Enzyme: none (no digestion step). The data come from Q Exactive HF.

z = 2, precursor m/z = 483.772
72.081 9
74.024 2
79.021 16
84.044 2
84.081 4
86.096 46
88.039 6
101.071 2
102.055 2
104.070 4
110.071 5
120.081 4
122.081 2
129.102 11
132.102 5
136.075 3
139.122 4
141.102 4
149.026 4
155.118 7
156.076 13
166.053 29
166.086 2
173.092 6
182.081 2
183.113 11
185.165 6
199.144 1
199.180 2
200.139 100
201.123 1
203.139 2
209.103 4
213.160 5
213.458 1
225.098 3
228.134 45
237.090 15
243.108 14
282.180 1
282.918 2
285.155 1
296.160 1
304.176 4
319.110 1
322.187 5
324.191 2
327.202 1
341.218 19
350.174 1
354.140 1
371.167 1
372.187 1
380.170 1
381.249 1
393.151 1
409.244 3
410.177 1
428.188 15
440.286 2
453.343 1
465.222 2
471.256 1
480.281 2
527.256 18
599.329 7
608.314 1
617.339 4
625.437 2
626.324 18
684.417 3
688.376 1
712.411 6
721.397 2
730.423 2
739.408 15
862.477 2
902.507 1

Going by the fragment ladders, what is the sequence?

Neutral precursor mass: 965.529 Da, from m/z 483.772 at charge 2+.

y series, read from the C-terminus, starting from water plus a proton (19.018):
y1 156.076: +137.058 = H
y2 243.108: +87.032 = S
y3 371.167: +128.059 = Q
y4 428.188: +57.021 = G
y5 527.256: +99.068 = V
y6 626.324: +99.068 = V
y7 739.408: +113.084 = L/I
The gap from the last y ion to the whole peptide (MH+) is 227.13, which corresponds to possibly A + R, or L/I + N, or Q + V

b ions: N-terminus first, starting mass one proton (1.007):
b2 228.134: +227.127 = possibly A + R, or L/I + N, or Q + V
b3 341.218: +113.084 = L/I
b4 440.286: +99.068 = V

Reading, N- to C-terminus: [gap 227.127]LVVGQSH (unresolved stretches are given as masses). L is written for L/I.

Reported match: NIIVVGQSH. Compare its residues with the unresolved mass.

NI weighs 227.127, for the gap of 227.127.
The whole peptide comes to 965.529 Da, against 965.529 measured.

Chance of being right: 99%
Assignments:
| m/z | ion |
|---|---|
| 72.08 | V immonium |
| 84.04 | Q-NH3 immonium |
| 86.10 | L/I immonium |
| 101.07 | Q immonium |
| 110.07 | H immonium |
| 156.08 | y_1 |
| 185.17 | int(IV-CO) |
| 199.14 | int(VV) |
| 200.14 | a_2 |
| 213.16 | int(IV) |
| 225.10 | y_2-H2O |
| 228.13 | b_2 |
| 243.11 | y_2 |
| 285.16 | int(VGQ) |
| 324.19 | b_3-NH3 |
| 341.22 | b_3 |
| 354.14 | y_3-NH3 |
| 371.17 | y_3 |
| 372.19 | int(VGQS) |
| 410.18 | y_4-H2O |
| 428.19 | y_4 |
| 440.29 | b_4 |
| 527.26 | y_5 |
| 608.31 | y_6-H2O |
| 626.32 | y_6 |
| 721.40 | y_7-H2O |
| 739.41 | y_7 |